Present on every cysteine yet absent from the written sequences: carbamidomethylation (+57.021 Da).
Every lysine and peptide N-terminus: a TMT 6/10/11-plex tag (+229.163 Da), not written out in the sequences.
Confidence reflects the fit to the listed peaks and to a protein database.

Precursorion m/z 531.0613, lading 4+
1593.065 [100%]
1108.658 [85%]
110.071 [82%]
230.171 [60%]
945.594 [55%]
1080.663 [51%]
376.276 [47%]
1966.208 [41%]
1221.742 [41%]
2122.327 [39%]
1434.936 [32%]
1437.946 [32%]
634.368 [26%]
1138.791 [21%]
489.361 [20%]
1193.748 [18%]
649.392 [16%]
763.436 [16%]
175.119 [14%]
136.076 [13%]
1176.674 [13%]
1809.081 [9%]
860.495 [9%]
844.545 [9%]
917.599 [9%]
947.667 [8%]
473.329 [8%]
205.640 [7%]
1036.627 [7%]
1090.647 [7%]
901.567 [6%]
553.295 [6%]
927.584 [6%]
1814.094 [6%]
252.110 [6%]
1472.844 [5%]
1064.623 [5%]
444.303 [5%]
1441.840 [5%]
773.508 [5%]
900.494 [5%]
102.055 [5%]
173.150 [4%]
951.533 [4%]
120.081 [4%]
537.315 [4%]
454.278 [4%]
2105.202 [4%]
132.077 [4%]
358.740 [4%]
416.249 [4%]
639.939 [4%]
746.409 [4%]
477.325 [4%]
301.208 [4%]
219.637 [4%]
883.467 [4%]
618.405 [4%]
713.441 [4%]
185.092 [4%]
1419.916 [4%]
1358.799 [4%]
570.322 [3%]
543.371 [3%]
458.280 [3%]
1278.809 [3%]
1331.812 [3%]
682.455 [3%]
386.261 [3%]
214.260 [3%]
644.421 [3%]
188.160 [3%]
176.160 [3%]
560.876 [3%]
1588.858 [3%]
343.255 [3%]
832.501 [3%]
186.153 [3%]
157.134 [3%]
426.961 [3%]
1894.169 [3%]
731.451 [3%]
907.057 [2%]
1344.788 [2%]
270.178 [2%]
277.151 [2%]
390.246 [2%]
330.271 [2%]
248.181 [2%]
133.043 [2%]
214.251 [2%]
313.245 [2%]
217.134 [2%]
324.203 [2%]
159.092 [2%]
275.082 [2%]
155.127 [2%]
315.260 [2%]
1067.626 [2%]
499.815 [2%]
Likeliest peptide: WKATYIHNCLK 99%
Mods: only the fixed ones
Formula: C90[13C]12H160N21[15N]3O22S
Calculated monoisotopic mass: 2120.2173 Da
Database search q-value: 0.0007
From protein: Vacuolar protein sorting-associated protein VTA1 homolog (VTA1, Q9NP79)
Position in protein: 147-157
Order not fixed by the main ion series: none
Annotation: imm(H) (110.071); imm(C(cam)) (133.043); imm(Y) (136.076); imm(W) (159.092); cleaved tag (230.171); y1 (376.276); b1 (416.249); y2 (489.361); y3 (649.392); y4-NH3 (746.409); y4 (763.436); b2 (773.508); b3 (844.545); y5-NH3 (883.467); y5 (900.494); a4 (917.599); b4-H2O (927.584); b4 (945.594); a5 (1080.663); b5-H2O (1090.647); b5 (1108.658); a6 (1193.748); b6 (1221.742); b7 (1358.799); b8 (1472.844)

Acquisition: The sample was taken from Homo sapiens. Sample details: strain: iPSC line with NKX2-1 GFP and SFTPC tdTomato reporters; material: iPSC-derived alveolar epithelial type 2 cells; genotype: doxycycline-inducible KRAS G12D in AAVS1; extract: whole proteome; tmt mix: doxycycline vs vehicle. Proteolytic enzyme: trypsin. Source instrument: Q Exactive HF-X. Fragment m/z values are singly charged equivalents where a charge could be assigned, and as recorded otherwise.